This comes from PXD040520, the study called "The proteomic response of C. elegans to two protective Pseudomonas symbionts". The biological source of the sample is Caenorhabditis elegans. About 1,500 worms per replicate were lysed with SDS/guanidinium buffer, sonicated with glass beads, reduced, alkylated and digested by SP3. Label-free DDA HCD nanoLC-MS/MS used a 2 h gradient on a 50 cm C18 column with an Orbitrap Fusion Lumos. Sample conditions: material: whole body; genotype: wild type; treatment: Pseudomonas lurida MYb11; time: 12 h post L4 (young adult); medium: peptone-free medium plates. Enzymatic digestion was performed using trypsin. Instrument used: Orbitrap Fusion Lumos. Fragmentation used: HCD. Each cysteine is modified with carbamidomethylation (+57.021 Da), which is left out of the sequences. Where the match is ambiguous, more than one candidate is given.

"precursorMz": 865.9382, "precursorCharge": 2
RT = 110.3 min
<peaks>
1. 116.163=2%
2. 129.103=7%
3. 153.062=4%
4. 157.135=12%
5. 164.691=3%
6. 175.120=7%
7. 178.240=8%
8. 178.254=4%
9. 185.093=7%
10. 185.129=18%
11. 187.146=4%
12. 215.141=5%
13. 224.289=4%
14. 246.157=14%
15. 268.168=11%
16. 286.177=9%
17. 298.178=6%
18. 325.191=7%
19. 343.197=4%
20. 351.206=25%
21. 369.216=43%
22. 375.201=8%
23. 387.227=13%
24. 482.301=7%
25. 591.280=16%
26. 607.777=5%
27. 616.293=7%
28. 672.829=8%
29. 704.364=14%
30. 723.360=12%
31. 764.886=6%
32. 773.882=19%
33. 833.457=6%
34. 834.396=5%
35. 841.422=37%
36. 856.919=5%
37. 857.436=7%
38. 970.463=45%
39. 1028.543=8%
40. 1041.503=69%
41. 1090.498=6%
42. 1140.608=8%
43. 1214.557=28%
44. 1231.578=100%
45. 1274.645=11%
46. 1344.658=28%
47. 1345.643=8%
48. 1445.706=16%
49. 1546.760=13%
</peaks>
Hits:
  ALTTIW[Trp->Kynurenin]AEHLSEEAR [0.90]
Formula: C75H119N21O26; Intensity explained: 82%; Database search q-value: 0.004; From protein: Large ribosomal subunit protein uL3 (rpl-3, P50880); Protein's organism: Caenorhabditis elegans; Stretches of unproven order: A1-L2, S11-E12
Assignments: a2 = 157.135, y1 = 175.120, b2 = 185.129, int(LT-CO) = 187.146, int(LT) = 215.141, y2 = 246.157, b3-H2O = 268.168, b3 = 286.177, b4-H2O = 369.216, y3 = 375.201, b4 = 387.227, b5-H2O = 482.301, y5 = 591.280, y10-NH3²⁺ = 607.777, y10²⁺ = 616.293, y11²⁺ = 672.829, y6 = 704.364, y12²⁺ = 723.360, y13-H2O²⁺ = 764.886, y13²⁺ = 773.882, y7 = 841.422, precursor-NH3²⁺ = 857.436, y8 = 970.463, y9 = 1041.503, b10 = 1140.608, y10-NH3 = 1214.557, y10 = 1231.578, y11 = 1344.658, y12 = 1445.706, y13 = 1546.760